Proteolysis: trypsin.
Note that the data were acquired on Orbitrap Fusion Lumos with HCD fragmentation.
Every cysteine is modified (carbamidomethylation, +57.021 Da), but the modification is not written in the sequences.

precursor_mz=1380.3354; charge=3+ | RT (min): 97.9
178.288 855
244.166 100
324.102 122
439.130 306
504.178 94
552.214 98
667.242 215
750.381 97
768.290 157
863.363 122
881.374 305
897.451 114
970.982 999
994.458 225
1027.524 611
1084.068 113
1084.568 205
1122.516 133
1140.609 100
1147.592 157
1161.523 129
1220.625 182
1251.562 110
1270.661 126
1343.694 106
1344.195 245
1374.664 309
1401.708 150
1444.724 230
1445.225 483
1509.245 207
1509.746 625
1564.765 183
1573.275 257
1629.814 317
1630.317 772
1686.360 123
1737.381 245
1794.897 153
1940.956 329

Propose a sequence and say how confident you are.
{"YCDLDTLLQESDFVCLILPLTDETHHLFGAEQFAK": 0.99}

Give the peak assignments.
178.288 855 unassigned
244.166 100 unassigned
324.102 122 b2
439.130 306 b3
504.178 94 int(CDLD)
552.214 98 b4
667.242 215 b5
750.381 97 y7
768.290 157 b6
863.363 122 b7-H2O
881.374 305 b7
897.451 114 y8
970.982 999 y17^2
994.458 225 b8
1027.524 611 y18^2
1084.068 113 y19^2
1084.568 205 y19^2 M+1
1122.516 133 b9
1140.609 100 y20^2
1147.592 157 y10
1161.523 129 unassigned
1220.625 182 y21^2
1251.562 110 b10
1270.661 126 unassigned
1343.694 106 y23^2
1344.195 245 y23^2 M+1
1374.664 309 precursor-NH3^3
1401.708 150 unassigned
1444.724 230 y25^2
1445.225 483 y25^2 M+1
1509.245 207 y26^2
1509.746 625 y26^2 M+1
1564.765 183 y27-NH3^2
1573.275 257 y27^2
1629.814 317 y28^2
1630.317 772 y28^2 M+1
1686.360 123 y29^2
1737.381 245 unassigned
1794.897 153 unassigned
1940.956 329 y17

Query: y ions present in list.
y7, y8, y10, y17, y18, y19, y20, y21, y23, y25, y26, y27, y28 and y29.

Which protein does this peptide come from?
Glyoxylate/hydroxypyruvate reductase B (tkrA, P58220), residues 191 to 225.